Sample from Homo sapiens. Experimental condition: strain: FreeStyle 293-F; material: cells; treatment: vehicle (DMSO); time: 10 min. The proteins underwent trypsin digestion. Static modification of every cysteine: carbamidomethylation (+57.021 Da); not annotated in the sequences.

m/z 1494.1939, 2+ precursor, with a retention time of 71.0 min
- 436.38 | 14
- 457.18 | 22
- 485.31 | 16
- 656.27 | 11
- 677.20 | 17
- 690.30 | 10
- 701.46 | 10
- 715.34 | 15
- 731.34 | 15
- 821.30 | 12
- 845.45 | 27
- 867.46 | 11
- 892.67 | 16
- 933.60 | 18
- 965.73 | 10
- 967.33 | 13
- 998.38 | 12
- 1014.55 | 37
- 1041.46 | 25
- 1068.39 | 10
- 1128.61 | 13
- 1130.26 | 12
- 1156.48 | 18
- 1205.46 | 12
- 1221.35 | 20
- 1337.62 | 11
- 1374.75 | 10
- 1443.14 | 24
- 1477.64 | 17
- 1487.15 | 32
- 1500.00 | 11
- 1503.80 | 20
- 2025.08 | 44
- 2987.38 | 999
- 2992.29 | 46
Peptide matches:
* QCGCSEVYLDCLQTFLPALSCPLQK	weak
Neutral mass: 2986.373 Da
Annotation: 485.31 = y4 | 715.34 = y6-NH3 | 821.30 = b7 | 845.45 = y7 | 967.33 = b8-NH3 | 1374.75 = y12 | 2987.38 = prec